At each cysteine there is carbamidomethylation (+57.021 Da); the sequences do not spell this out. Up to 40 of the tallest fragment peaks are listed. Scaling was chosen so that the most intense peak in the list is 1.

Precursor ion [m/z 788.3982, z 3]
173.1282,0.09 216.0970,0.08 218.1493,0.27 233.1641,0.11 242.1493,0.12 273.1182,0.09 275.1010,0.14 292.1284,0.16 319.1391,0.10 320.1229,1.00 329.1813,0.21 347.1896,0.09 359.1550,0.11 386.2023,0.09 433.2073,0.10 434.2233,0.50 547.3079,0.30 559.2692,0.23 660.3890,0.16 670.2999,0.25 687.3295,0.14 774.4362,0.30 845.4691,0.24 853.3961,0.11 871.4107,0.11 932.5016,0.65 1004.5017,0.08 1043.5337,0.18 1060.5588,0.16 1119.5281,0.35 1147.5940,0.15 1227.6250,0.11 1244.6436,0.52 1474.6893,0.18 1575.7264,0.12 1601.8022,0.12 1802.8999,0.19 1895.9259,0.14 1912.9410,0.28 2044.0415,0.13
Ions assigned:
y11 1244.6436
y13 1474.6893
b4 433.2073
b9 1004.5017
b10 1119.5281
y11-NH3 1227.6250
y17-H2O 1912.9410
Best match: ATLM[+15.9949]IETIDDHDVKTSKSNTK, probability 60%; anything else, probability 40%
Precursor neutral mass: 2362.173 Da

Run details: Sample origin: Rattus norvegicus. Proteolytic enzyme: trypsin. Instrument of acquisition: Q Exactive. Where isotope peaks gave a fragment's charge, it was converted to its singly charged m/z.